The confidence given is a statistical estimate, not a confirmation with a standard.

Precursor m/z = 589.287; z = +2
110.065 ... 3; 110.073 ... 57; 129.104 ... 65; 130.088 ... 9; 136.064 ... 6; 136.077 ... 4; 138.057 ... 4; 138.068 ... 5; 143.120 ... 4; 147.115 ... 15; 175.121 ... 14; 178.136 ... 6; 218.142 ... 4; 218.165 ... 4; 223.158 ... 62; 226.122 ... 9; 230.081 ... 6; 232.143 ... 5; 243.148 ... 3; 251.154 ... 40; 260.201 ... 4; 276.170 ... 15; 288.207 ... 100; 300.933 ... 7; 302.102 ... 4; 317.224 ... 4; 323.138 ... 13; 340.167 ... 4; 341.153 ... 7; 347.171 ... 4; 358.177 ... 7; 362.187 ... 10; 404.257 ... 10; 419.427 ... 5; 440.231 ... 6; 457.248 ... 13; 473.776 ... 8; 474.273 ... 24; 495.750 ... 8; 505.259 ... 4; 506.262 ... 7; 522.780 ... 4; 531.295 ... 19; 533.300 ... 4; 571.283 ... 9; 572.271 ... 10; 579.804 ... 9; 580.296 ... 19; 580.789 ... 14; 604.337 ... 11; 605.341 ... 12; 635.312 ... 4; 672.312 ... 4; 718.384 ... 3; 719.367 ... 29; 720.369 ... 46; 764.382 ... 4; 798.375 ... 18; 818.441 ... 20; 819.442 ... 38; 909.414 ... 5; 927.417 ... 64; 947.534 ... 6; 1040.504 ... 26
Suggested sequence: HIEYETETR
Chance of being right: 99%
Other candidates: n/a
Monoisotopic mass: 1176.5411 Da
Explained intensity: 34%
Cleavages seen: 7 of 8
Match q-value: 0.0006
Taxon: Carnobacterium divergens
Precursor neutral mass: 1176.559 Da
Residues whose order the peaks leave open: T6-E7
Assigned peaks: imm(H) 110.07, imm(Y) 136.08, y1 175.12, a2 223.16, b2 251.15, y2 276.17, b3-H2O 362.19, y4 506.26, y5 635.31, b5 672.31, y6 798.38, y7-H2O 909.41, y7 927.42, y8 1040.50

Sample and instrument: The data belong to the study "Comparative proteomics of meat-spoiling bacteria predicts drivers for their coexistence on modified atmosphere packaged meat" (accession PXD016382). Experimental condition: material: bacterial cells; medium: meat simulation medium; time: exponential growth phase. Proteins were proteolysed with trypsin. Run on Q Exactive HF-X, fragmented with HCD.